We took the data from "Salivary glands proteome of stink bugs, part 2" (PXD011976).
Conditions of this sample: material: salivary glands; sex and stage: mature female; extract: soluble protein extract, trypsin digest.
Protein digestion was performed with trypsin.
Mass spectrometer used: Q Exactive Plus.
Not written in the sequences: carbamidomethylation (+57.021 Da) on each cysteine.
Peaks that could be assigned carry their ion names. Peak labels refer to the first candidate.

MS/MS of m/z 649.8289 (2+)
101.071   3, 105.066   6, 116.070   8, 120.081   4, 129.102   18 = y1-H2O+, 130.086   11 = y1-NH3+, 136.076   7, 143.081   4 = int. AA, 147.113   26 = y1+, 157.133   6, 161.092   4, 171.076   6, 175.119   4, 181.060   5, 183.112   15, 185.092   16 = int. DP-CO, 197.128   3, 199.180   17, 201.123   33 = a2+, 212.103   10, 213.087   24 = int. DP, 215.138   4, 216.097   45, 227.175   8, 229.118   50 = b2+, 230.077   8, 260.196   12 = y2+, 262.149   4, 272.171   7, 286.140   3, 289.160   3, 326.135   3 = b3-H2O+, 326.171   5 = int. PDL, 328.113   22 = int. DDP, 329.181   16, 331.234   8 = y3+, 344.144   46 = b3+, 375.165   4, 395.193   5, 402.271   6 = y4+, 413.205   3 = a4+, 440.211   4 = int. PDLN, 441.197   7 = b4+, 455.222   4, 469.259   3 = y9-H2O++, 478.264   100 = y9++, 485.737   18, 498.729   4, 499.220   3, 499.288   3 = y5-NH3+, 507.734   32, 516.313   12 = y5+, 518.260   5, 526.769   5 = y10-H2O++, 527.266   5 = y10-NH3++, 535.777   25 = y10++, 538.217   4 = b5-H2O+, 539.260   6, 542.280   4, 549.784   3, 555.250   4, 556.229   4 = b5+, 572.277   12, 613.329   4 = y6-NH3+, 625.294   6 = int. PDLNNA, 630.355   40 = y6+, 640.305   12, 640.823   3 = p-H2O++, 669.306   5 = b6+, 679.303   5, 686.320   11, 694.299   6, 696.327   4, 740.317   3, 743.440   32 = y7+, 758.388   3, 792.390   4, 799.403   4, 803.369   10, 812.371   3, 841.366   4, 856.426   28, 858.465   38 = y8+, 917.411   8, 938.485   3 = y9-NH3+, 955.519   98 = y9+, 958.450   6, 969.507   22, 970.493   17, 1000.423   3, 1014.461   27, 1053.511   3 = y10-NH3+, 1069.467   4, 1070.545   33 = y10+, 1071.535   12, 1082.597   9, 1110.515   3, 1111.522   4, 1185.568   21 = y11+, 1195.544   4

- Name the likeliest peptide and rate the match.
  LDDPDLNNAALK
Assignment confidence: 0.90
Next best: none

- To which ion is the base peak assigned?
  That peak, m/z 478.264, is y9++: the last 9 residues (PDLNNAALK), charge 2+.